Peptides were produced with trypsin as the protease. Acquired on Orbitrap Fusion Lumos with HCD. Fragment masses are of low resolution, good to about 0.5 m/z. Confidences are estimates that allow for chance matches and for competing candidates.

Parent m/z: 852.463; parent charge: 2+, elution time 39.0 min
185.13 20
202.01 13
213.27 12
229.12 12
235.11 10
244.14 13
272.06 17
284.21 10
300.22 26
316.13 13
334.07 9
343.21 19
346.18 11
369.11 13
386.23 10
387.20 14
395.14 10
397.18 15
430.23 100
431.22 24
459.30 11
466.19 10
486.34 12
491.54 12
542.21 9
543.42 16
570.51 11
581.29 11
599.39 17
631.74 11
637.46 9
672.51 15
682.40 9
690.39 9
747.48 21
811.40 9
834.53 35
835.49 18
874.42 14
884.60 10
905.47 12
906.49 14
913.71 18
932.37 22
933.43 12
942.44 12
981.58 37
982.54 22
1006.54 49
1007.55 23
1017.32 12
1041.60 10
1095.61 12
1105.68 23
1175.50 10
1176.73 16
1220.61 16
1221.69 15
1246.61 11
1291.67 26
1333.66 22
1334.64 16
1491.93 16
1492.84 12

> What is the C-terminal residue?
K = lysine.

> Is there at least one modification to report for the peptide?
The answer is no.

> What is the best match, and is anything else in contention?
LVSLDAVTASGFLPADK
Probability correct: 99%

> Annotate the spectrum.
b2 213.27
b3 300.22
y4 430.23
y4 iso1 431.22
y5 543.42
b6 599.39
y6 690.39
y7 747.48
y8 834.53
y8 iso1 835.49
y9 905.47
y10 1006.54
y10 iso1 1007.55
y11 1105.68
y12 1176.73
y13 1291.67
y15 1491.93
y15 iso1 1492.84

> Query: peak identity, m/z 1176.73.
The m/z 1176.73 peak is y12, meaning the last 12 residues (AVTASGFLPADK), charge 1+.

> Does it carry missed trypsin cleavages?
Count: 0.

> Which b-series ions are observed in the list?
b2, b3 and b6.